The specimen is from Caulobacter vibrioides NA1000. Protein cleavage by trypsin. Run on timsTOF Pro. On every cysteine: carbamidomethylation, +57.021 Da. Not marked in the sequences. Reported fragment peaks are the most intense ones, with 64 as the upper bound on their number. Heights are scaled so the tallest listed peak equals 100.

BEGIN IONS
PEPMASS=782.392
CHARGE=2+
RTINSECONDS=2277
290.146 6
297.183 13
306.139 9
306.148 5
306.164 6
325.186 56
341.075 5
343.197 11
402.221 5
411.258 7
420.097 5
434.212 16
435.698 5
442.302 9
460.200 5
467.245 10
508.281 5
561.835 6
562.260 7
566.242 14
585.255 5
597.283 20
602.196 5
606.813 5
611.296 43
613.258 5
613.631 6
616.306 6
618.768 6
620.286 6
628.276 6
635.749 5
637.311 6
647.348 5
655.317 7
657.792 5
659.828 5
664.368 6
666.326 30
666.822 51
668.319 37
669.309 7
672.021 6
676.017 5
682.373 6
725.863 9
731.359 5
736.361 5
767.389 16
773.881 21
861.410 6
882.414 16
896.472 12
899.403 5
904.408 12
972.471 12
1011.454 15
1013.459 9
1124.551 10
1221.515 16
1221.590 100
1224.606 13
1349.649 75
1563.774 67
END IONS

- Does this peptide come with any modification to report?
  No reportable modification.

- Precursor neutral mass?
  The expression (m/z − 1.00728) × 2 evaluates to 1562.769 Da.

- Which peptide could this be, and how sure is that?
    ITQPLEDVAYQMR (very high)

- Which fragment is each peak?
  y2 306.16, b3-H2O 325.19, b3 343.20, y3 434.21, y4 597.28, y10++ 611.30, b6-H2O 664.37, y11-H2O++ 666.33, y11-NH3++ 666.82, y5 668.32, b6 682.37, y12++ 725.86, y6 767.39, parent-NH3++ 773.88, y7 882.41, b8 896.47, y8 1011.45, y9 1124.55, y10 1221.59, y11 1349.65, parent 1563.77

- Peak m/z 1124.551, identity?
  The ion at m/z 1124.551 is y9, corresponding to the last 9 residues (LEDVAYQMR), charge 1+.

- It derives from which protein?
  Zinc metalloprotease (CCNA_02914, A0A0H3CAA6), residues 473 to 485.

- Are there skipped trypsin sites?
  No, none.

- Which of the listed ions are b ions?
  b3, b6 and b8.